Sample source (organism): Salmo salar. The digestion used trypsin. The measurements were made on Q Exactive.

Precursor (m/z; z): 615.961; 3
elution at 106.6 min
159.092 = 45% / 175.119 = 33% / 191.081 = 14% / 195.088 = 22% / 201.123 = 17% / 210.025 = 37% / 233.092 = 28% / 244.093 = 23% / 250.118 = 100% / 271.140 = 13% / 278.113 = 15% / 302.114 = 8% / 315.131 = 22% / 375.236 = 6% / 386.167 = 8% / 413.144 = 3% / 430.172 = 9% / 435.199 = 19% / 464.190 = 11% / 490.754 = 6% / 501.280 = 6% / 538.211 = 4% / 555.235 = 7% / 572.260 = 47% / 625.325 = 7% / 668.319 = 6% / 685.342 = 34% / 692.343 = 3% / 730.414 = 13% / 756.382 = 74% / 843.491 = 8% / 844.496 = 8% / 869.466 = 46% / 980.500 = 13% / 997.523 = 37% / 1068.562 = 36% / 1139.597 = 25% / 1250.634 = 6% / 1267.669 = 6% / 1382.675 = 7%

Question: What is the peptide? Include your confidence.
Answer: NYWDQAAQIALHMER (0.99)

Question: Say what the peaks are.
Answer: 175.119 [y1]; 435.199 [y3]; 572.260 [y4]; 685.342 [y5]; 756.382 [y6]; 869.466 [y7]; 997.523 [y8]; 1068.562 [y9]; 1139.597 [y10]; 1382.675 [y12]; 278.113 [b2]; 464.190 [b3]; 555.235 [y4-17]; 668.319 [y5-17]; 980.500 [y8-17]; 490.754 [y8-17^2]; 1250.634 [y11-17]; 625.325 [y11-18^2]; 250.118 [a2]; 244.093 [internal-DQ]; 271.140 [internal-QAA]; 302.114 [internal-WD]; 315.131 [internal-DQA]; 386.167 [internal-DQAA]; 430.172 [internal-WDQ]; 159.092 [immonium W]

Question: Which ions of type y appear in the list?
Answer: y1, y3, y4, y5, y6, y7, y8, y9, y10 and y12.

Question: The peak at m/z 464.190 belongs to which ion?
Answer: At m/z 464.190: b3, corresponding to the first 3 residues (NYW), charge 1+.